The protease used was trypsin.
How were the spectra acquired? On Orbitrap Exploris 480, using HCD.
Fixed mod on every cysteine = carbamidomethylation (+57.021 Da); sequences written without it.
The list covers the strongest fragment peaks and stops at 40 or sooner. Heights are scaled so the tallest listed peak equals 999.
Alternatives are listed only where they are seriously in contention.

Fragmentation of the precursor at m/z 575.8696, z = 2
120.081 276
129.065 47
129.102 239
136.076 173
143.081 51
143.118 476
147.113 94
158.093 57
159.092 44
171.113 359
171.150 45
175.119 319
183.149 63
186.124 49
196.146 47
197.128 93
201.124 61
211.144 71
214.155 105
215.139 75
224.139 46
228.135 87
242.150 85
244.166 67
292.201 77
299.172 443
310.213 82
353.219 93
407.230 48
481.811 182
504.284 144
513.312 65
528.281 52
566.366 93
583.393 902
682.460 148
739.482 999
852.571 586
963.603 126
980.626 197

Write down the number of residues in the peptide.
It has 11 residues.

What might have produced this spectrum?
1. AVQLGVPLVVR | very high

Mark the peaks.
739.482 y7; 583.393 y5; 852.571 y8; 143.118 a2; 299.172 b3; 171.113 b2; 175.119 y1; 980.626 y9; 682.460 y6; 963.603 y9-NH3; 214.155 internal-QL-CO; 197.128 internal-VP; 566.366 y5-NH3; 228.135 internal-VQ; 242.150 internal-QL; 310.213 internal-VPL; 292.201 y5++; 211.144 internal-PL; 183.149 internal-PL-CO; 158.093 y1-NH3

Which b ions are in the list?
b2 and b3.